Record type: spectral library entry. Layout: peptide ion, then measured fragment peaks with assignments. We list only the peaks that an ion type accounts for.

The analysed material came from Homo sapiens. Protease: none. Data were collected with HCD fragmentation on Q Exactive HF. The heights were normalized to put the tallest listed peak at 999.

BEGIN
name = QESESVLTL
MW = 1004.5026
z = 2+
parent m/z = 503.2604
[660.2874, 21] <b6>
[642.2742, 40] <b6-H2O>
[561.2144, 17] <b5>
[543.2065, 31] <b5-H2O>
[456.1735, 21] <b4-H2O>
[328.2242, 41] <y3-H2O>
[328.1149, 23] <b3-NH3>
[327.1309, 17] <b3-H2O>
[304.1146, 15] <internal SES>
[286.1045, 22] <internal SES-H2O>
[258.1095, 51] <b2>
[241.0828, 34] <b2-NH3>
[233.1504, 237] <y2>
[230.1134, 18] <a2>
[215.1397, 96] <y2-H2O>
[132.1024, 249] <y1>
[102.0557, 69] <immonium E>
[101.0717, 39] <a1>
[86.0972, 999] <immonium L/I>
[84.0452, 48] <immonium E-H2O>
[74.0609, 247] <immonium T>
[72.0816, 235] <immonium V>
END
Est. probability: 99%

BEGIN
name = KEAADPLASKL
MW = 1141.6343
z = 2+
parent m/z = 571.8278
[1014.5504, 58] <y10>
[885.5115, 91] <y9>
[883.4553, 66] <b9>
[796.4224, 75] <b8>
[725.3833, 83] <b7>
[628.4056, 181] <y6>
[515.2471, 149] <b5>
[418.2672, 61] <y4>
[347.2295, 68] <y3>
[311.1718, 37] <b3-H2O>
[260.1976, 116] <y2>
[258.1455, 51] <b2>
[240.1348, 110] <b2-H2O>
[132.1025, 156] <y1>
[102.0557, 145] <immonium E>
[101.1082, 40] <a1>
[86.0973, 999] <immonium L/I>
[84.0817, 881] <immonium K-NH3>
[84.0452, 158] <immonium E-H2O>
END
Est. probability: 99%

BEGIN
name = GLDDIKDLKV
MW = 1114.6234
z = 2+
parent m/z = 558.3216
[945.5286, 98] <y8>
[870.4587, 67] <b8>
[830.4996, 42] <y7>
[757.3755, 166] <b7>
[739.3629, 30] <b7-H2O>
[715.4719, 47] <y6>
[642.3495, 12] <b6>
[602.3895, 78] <y5>
[549.8086, 20] <p-NH3++>
[549.3143, 15] <p-H2O++>
[529.8098, 17] <y9++>
[514.2523, 45] <b5>
[496.2423, 13] <b5-H2O>
[486.2583, 47] <a5>
[485.3101, 69] <internal KDLK>
[474.2934, 38] <y4>
[473.2690, 45] <y8++>
[472.2418, 39] <internal DDIK>
[470.2996, 21] <internal IKDL>
[464.7567, 17] <y8-NH3++>
[401.1682, 116] <b4>
[383.1572, 15] <b4-H2O>
[359.2665, 115] <y3>
[358.2404, 17] <y6++>
[357.2144, 80] <internal DIK>
[344.1458, 32] <internal LDD>
[286.1405, 91] <b3>
[246.1821, 122] <y2>
[244.1279, 21] <internal KD>
[242.1870, 130] <internal IK>
[231.0623, 22] <internal DD>
[229.1556, 24] <y2-NH3>
[229.1193, 61] <internal LD>
[201.1241, 45] <internal LD-CO>
[171.1134, 339] <b2>
[143.1184, 999] <a2>
[118.0869, 80] <y1>
[101.1081, 17] <immonium K>
[88.0401, 14] <immonium D>
[86.0973, 483] <immonium L/I>
[84.0816, 260] <immonium K-NH3>
END
Est. probability: 99%